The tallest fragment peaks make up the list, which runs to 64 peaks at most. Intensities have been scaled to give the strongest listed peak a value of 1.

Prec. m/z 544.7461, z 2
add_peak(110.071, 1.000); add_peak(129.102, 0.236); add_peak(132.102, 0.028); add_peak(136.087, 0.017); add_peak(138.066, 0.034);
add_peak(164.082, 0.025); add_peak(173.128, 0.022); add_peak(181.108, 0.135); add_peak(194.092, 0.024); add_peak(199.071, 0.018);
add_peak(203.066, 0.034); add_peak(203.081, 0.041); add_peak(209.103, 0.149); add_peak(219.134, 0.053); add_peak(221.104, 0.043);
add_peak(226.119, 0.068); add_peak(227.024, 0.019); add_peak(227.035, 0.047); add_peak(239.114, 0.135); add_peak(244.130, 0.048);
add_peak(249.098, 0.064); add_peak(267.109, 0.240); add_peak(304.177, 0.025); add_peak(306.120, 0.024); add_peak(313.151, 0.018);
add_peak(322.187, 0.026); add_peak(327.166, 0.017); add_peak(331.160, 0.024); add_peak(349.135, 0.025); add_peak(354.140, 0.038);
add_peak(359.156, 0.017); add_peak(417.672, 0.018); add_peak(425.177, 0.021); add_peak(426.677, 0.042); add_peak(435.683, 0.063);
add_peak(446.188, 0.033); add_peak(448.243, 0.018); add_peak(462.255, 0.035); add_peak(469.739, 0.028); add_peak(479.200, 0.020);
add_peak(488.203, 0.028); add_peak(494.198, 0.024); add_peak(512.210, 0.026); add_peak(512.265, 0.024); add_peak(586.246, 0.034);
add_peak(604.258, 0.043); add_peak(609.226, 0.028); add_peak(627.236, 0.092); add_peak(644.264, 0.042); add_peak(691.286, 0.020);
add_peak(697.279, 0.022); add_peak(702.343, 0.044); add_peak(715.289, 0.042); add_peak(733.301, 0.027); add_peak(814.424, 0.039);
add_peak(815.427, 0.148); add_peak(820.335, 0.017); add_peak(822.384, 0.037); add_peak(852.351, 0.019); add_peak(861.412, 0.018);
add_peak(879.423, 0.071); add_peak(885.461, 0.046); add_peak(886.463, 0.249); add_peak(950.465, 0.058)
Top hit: HESASDKDSL - 0.99
Modifications: none
Formula: C43H69N13O20
Explained intensity: 51%
Bonds covered: 7 of 9
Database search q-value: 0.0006
Source protein: Protein PRRC2C (PRRC2C, Q9Y520)
Protein's organism: Homo sapiens
Matched peaks: y1 132.10, y2 219.13, y4 462.26, y8 822.38, b2 267.11, b3 354.14, b4 425.18, b5 512.21, b6 627.24, b8^2 435.68, b9^2 479.20, b2-H2O 249.10, b5-H2O 494.20, b6-H2O 609.23, b8-H2O 852.35, b8-H2O^2 426.68, a2 239.11, int(SD) 203.07, int(DK) 244.13, int(SDK-H2O) 313.15, int(SDK) 331.16, int(DKD) 359.16, int(SDKD) 446.19, imm(H) 110.07

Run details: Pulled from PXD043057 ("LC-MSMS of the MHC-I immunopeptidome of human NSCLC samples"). The sample was taken from Homo sapiens. Conditions of this sample: material: lung tumor tissue; clinical group: non-small cell lung carcinoma; extract: MHC class I immunoprecipitation (W6/32), eluted peptides. Data were acquired on peptides that had not been treated with a protease. MS used: orbitrap.